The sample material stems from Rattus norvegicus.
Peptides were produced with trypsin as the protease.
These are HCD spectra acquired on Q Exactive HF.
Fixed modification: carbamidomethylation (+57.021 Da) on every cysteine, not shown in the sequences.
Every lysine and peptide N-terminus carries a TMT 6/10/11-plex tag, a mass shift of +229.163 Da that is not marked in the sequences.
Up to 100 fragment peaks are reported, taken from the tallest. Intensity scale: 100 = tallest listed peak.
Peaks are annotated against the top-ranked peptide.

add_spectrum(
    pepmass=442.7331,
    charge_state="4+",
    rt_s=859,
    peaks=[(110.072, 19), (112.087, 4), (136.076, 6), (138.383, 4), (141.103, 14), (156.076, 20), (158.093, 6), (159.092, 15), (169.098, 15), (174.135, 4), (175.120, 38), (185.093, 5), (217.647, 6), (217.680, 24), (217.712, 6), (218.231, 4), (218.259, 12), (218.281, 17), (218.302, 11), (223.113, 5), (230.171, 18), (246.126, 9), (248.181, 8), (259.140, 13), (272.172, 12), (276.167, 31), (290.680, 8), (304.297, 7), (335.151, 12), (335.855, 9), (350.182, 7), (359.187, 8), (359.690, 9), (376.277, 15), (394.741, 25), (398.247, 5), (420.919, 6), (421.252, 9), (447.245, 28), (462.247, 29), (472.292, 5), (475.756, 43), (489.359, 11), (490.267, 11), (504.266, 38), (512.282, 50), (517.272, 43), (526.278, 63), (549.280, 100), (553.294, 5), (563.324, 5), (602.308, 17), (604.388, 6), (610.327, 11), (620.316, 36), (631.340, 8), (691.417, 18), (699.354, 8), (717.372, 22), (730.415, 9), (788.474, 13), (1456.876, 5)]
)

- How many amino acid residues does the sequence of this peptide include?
  Residues: 14.

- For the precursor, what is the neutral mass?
  1766.903 Da, the result of (m/z minus 1.00728) times 4.

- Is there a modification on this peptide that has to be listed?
  No modifications to list.

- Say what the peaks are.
  - y1, 175.12
- y2, 276.17
- y3, 462.25
- y4, 549.28
- y5, 620.32
- y6, 717.37
- y6++, 359.19
- b3++, 290.68
- b6++, 447.25
- b7++, 475.76
- b8++, 526.28
- b10++, 610.33
- y1-NH3, 158.09
- y2-NH3, 259.14
- y3-NH3++, 223.11
- y5-H2O, 602.31
- y6-H2O, 699.35
- y6-H2O++, 350.18
- b3-NH3, 563.32
- b8-H2O++, 517.27
- PA-CO internal, 141.10
- PA internal, 169.10
- imm(H), 110.07
- imm(R-NH3), 112.09
- imm(W), 159.09
- cleaved tag, 230.17

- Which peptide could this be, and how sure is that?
  HGRPTDGTPASWTR (confidence 99%)

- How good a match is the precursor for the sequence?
  Computed m/z 442.7327, giving +1.0 ppm error.

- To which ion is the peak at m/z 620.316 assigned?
  The ion y5 gives the peak at m/z 620.316; it corresponds to the last 5 residues (ASWTR), charge 1+.